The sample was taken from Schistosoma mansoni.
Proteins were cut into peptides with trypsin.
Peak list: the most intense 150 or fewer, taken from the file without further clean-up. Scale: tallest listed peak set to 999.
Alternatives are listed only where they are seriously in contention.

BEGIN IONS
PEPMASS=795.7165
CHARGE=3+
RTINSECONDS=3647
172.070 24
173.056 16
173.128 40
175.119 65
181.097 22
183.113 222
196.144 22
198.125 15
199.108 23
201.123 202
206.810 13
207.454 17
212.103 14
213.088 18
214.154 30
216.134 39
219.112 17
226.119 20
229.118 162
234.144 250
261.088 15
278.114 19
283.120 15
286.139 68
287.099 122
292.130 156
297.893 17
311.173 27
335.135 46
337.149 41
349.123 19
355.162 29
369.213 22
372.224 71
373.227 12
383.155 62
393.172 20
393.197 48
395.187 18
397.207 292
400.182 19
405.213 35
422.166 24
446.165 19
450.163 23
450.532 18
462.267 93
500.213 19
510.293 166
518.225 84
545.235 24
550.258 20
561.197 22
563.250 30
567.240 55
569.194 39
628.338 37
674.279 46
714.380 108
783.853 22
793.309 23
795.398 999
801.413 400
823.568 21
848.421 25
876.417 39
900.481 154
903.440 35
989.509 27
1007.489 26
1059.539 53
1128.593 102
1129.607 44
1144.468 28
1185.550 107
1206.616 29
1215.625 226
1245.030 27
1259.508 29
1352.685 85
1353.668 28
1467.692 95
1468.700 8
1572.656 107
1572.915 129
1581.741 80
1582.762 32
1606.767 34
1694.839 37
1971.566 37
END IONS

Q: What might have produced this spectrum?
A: LDGNYQINDHSDLVSGFLYSK
Estimated confidence: 0.99
Not ruled out: nothing close

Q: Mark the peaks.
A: 801.41 y7 | 397.21 y3 | 234.14 y2 | 1215.63 y11 | 201.12 a2 | 510.29 y4 | 229.12 b2 | 292.13 YQ internal | 900.48 y8 | 287.10 DGN internal | 714.38 y6 | 1128.59 y10 | 1352.69 y12 | 1581.74 y14 | 286.14 b3 | 383.16 b4-NH3 | 335.14 GNY internal | 674.28 b6-NH3 | 216.13 y2-H2O | 1694.84 y15 | 405.21 YQI internal | 903.44 y16-NH3++ | 563.25 b5 | 172.07 GN internal | 545.24 b5-H2O | 450.16 DGNY internal | 199.11 y3++ | 400.18 b4 | 278.11 NY internal | 173.06 DG internal

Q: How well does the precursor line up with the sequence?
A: With a calculated m/z of 795.7168, the error comes to -0.3 ppm.

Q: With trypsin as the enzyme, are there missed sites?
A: No missed cleavages.

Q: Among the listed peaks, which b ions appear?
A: b2, b3, b4 and b5.

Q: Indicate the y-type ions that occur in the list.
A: y2, y3, y4, y6, y7, y8, y10, y11, y12, y14 and y15.